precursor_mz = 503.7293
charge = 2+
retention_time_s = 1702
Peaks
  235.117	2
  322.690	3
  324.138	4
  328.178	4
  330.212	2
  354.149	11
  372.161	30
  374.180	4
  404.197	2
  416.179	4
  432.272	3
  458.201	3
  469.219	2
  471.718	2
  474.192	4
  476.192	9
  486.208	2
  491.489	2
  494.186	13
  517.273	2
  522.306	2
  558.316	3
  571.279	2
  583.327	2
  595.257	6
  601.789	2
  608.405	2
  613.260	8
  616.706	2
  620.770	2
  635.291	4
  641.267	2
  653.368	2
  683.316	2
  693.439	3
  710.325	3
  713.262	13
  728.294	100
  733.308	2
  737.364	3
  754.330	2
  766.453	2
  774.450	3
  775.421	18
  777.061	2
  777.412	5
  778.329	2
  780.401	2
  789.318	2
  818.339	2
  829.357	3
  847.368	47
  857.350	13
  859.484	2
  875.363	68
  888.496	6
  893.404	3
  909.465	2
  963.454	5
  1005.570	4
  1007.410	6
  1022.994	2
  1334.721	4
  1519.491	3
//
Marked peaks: 635.291 is y6; 235.117 is b2; 372.161 is b3; 469.219 is b4; 613.260 is b6; 728.294 is b7; 875.363 is b8; 754.330 is y7-H2O; 354.149 is b3-H2O; 595.257 is b6-H2O; 857.350 is b8-H2O; 847.368 is a8
Peptide matches:
- SFHPSGDFI (very high, 99%)
Mods: none; Formula: C47H63N11O14; Calculated monoisotopic mass: 1005.4556 Da; Error: -11.5 ppm; Explained intensity: 61%; Backbone bonds with an ion: 6 of 8; Protein match: Cleavage stimulation factor subunit 1 (CSTF1, Q05048); Species: Homo sapiens

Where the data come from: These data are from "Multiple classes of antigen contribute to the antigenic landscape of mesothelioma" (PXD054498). Sample: Homo sapiens. Experimental condition: material: pleural effusion cells; clinical group: epithelioid malignant pleural mesothelioma; extract: HLA class I peptides (W6/32 immunoprecipitation). The peptides under study were measured in the absence of a protease digestion step. Measured on Bruker Daltonics timsTOF series.